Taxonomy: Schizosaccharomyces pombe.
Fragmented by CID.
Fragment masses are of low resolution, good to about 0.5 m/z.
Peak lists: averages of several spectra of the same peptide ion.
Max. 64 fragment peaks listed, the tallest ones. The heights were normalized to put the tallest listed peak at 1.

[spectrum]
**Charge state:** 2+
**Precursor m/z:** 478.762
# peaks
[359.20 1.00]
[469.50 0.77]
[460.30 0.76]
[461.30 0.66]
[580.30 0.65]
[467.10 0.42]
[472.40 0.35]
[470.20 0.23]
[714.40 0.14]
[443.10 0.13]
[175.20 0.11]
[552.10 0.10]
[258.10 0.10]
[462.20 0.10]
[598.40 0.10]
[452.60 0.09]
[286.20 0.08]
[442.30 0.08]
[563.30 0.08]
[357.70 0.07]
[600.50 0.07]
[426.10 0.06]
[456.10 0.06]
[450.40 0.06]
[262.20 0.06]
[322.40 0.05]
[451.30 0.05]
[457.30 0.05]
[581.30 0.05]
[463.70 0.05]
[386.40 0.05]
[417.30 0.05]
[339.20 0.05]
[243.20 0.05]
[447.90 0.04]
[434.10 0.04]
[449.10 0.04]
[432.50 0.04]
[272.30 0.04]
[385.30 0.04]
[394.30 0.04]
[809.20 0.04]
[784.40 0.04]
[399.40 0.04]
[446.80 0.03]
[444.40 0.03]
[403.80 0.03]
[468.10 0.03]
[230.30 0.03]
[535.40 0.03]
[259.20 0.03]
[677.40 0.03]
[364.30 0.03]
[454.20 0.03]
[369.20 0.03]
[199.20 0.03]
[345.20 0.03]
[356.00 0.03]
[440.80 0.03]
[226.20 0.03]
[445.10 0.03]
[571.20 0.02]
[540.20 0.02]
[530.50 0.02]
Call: ELNQLPSR (99%)
Theoretical neutral mass: 955.5087 Da
Intensity explained: 44%
Bonds covered: 6 of 7
Residues the ladder does not order: E1-L2
Ion assignments: y1 at 175.20, y2 at 262.20, y3 at 359.20, y4 at 472.40, y5 at 600.50, y6 at 714.40, b2 at 243.20, b5 at 598.40, b3-H2O at 339.20, b5-H2O at 580.30, b6-H2O at 677.40, parent-H2O²⁺ at 469.50